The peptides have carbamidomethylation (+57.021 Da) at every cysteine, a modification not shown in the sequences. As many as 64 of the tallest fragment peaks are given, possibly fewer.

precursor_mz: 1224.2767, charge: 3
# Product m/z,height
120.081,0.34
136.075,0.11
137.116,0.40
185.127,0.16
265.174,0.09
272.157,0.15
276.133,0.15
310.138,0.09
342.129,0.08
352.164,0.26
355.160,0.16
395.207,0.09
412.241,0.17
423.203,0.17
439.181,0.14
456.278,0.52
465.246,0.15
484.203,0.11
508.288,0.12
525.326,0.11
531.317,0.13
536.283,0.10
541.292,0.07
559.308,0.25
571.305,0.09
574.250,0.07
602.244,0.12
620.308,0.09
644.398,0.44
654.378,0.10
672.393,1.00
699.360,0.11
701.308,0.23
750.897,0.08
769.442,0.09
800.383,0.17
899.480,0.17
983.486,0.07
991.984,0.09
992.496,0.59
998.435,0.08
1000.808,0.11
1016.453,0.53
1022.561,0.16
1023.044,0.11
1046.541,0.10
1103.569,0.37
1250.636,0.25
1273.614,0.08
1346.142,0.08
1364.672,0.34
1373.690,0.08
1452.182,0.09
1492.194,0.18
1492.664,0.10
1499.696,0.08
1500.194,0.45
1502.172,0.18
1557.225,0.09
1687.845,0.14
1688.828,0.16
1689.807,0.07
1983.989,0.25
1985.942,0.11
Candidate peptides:
- K(+8.01)AGFFLPPDEYVVTDPEQEK(+8.01)NFGFSLQDALSR(+10.01)	99%
Precursor error: -3.2 ppm; Bond coverage: 18 of 31; Protein: Mediator of DNA damage checkpoint protein 1 (MDC1, Q14676); Precursor neutral mass: 3669.808 Da; Residues the ladder does not order: K1-G3, P8-Y11, V12-D15, P16-E19, S25-L26, A29-L30
Peak annotations:
- 120.081: immonium F
- 136.075: immonium Y
- 185.127: y1
- 265.174: b3
- 272.157: y2
- 276.133: int. AGF
- 310.138: int. PPD
- 342.129: int. PDE
- 352.164: int. GFF
- 355.160: int. PEQ
- 412.241: b4
- 423.203: int. AGFF
- 439.181: int. PPDE
- 456.278: y4
- 465.246: int. GFFL
- 484.203: int. PEQE
- 531.317: a5
- 541.292: b5-H2O
- 559.308: b5
- 571.305: y5
- 602.244: int. PPDEY
- 620.308: int. PEQEK(+8.01)
- 644.398: a6
- 654.378: b6-H2O
- 672.393: b6
- 699.360: y6
- 701.308: int. PPDEYV
- 750.897: y13^2
- 769.442: b7
- 899.480: y8
- 983.486: y17-H2O^2
- 992.496: y17^2
- 1046.541: y9
- 1103.569: y10
- 1250.636: y11
- 1273.614: b11
- 1364.672: y12
- 1500.194: y26^2
- 1687.845: b15
- 1983.989: y17

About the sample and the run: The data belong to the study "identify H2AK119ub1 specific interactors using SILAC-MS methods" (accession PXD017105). Sample source (organism): Homo sapiens. The study seeks nuclear proteins that bind specifically to nucleosomes carrying H2A lysine 119 monoubiquitination. Immobilised unmodified H2A or H2AK119ub1 mononucleosomes were incubated with SILAC light or heavy 293T nuclear extracts, and the pull-downs were combined and analysed in forward and label-swapped reverse experiments, each in duplicate. Digestion was done with trypsin. Measured on Q Exactive (HCD).